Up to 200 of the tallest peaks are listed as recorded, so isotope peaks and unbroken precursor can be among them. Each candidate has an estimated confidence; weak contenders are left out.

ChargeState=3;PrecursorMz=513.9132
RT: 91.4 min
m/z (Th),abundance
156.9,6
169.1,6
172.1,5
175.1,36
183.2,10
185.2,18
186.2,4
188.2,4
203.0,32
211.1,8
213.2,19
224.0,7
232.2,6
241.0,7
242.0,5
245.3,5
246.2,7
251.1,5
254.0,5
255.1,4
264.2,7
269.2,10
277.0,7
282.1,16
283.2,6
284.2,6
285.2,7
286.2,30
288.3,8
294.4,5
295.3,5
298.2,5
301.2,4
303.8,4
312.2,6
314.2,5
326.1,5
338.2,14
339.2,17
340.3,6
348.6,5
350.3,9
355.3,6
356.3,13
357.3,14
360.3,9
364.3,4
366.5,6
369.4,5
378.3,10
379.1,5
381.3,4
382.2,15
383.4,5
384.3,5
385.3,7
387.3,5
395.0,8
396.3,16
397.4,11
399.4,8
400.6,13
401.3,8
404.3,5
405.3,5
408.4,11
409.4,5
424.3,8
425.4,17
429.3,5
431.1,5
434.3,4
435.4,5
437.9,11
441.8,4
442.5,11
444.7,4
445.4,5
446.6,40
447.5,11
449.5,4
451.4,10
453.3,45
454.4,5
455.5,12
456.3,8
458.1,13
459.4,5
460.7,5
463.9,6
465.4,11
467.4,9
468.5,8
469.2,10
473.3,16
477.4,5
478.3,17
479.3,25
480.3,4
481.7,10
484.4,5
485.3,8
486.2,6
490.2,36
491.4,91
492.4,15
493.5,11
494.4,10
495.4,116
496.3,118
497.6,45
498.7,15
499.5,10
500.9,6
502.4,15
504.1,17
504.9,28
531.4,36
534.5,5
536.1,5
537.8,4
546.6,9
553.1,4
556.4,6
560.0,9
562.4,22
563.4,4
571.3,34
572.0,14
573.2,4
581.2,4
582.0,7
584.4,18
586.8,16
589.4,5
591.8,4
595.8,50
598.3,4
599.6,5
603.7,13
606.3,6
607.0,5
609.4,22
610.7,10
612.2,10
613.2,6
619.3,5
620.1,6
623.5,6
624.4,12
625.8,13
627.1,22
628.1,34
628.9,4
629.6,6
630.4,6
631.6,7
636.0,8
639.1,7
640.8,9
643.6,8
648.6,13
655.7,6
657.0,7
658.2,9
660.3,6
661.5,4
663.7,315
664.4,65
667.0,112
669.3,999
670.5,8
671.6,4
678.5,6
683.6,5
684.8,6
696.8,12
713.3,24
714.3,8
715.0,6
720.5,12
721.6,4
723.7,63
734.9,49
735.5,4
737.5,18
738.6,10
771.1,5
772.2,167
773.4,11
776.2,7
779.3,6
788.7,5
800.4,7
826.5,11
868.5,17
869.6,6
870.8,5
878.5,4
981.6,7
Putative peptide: AMFEFGHYTVAMK[Label:13C(6)15N(2)]
Confidence in the match: near certain, 99%
Modifications: a heavy SILAC label on K13
Elemental formula: C65[13C]6H102N14[15N]2O18S2
Cleavages seen: 5 of 12
From protein: Haloacid dehalogenase-like hydrolase (NWMN_2054, A0A0H3K9Q4)
Location: 239-251
Organism: Staphylococcus aureus
Observed mass: 1538.718 Da
Order taken from the database: F5-A11, M12-K13
Peaks accounted for: a_2 at 175.1; b_2 at 203.0; y_2 at 286.2; b_4 at 479.3; b_4+i at 480.3; y_9^2 at 531.4; y_10^2 at 595.8; b_11^2 at 628.1; y_11^2 at 669.3; y_12^2 at 734.9

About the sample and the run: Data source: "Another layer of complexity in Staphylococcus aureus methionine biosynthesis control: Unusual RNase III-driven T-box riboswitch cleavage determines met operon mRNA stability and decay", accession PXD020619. Organism of origin: Staphylococcus aureus subsp. aureus str. Newman. Proteins were proteolysed with trypsin. Fragmentation | CID. Expect fragment mass errors of up to 0.5 m/z.